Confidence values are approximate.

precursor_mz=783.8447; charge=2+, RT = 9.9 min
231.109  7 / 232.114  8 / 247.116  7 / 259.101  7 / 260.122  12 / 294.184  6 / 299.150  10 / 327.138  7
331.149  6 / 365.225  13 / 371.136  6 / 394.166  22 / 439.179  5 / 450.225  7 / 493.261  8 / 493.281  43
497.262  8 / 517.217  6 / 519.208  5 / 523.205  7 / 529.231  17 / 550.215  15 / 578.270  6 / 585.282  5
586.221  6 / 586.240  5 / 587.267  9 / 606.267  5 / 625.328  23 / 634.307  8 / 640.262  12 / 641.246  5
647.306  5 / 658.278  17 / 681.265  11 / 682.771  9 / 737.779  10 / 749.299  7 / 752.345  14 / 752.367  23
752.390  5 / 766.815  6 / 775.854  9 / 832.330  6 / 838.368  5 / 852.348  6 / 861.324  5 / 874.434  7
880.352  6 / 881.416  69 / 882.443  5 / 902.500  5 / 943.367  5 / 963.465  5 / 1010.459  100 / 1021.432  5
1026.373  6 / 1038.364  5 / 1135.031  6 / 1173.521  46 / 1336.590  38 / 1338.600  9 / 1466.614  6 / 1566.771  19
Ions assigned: 294.184 = y(2), 365.225 = y(3), 493.281 = y(4), 752.367 = y(6), 881.416 = y(7), 1010.459 = y(8), 1173.521 = y(9), 587.267 = y(9)++, 1336.590 = y(10), 394.166 = b(3), 943.367 = b(7), 578.270 = y(9)-H2O++, 550.215 = int YEEQ
Call: TEYYEEQMQAFK (99%)
Molecular formula: C70H99N15O24S | Error: +2.6 ppm | Share of listed intensity explained: 49% | Bond coverage: 9 of 11 | Measured neutral mass: 1565.675 Da | Order not shown by the fragments: T1-E2, F11-K12

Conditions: Proteins were cut into peptides with trypsin.